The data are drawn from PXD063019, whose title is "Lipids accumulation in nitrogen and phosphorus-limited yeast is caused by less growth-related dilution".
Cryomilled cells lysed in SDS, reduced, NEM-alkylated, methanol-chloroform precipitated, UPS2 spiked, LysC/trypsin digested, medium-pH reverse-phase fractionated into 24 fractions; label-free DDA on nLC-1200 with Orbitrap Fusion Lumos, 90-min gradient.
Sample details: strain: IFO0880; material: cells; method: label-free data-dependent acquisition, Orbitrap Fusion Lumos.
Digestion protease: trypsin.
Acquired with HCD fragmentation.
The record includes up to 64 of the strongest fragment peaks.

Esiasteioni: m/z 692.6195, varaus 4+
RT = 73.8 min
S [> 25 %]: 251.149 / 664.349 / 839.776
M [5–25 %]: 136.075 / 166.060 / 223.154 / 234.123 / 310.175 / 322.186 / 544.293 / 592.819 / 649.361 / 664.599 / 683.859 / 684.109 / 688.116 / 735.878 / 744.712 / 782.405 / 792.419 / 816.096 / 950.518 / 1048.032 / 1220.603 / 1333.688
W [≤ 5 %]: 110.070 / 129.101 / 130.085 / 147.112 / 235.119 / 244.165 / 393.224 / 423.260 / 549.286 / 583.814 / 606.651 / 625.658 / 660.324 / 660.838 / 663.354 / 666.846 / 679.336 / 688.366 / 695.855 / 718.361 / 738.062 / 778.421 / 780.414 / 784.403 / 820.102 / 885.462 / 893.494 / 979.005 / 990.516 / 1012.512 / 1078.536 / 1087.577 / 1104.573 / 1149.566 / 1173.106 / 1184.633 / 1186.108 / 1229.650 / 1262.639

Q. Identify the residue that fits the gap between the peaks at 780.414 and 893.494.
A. The spacing of 113.080 matches leucine or isoleucine (L/I), whose residue mass is 113.084.

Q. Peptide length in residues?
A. 25 residues long.

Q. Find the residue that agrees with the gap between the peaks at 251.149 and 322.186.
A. Gap: 71.037 | Match: alanine (A) | Residue mass: 71.037

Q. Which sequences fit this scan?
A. LHAAYVRPGGVAYDLPHGLLEDIYK
Posterior probability: 99%

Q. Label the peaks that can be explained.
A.
y23 3+ 839.776
y24 4+ 664.349
b2 251.149
y22 3+ 816.096
b14 2+ 735.878
y24 4+ iso1 664.599
y11 2+ 649.361
b15 2+ 792.419
b22 3+ 782.405
y10 2+ 592.819
y8 950.518
y9 2+ 544.293
b3 322.186
Y immonium 136.075
prec-H2O 4+ 688.116
y2 310.175
a2 223.154
y9 1087.577
y10 1184.633
H immonium 110.070
y1 147.112
b22 2+ 1173.106
y10-H2O 2+ 583.814
y3 423.260
b19 3+ 663.354
b17 3+ 606.651
y20 3+ 738.062
y24 3+ 885.462
y18 2+ 979.005
b18 3+ 625.658
y6 780.414
y1-H2O 129.101
b23 3+ 820.102
y7 893.494
internal-PH 235.119
prec-NH3 4+ 688.366
y1-NH3 130.085
b4 393.224
b23 2+ 1229.650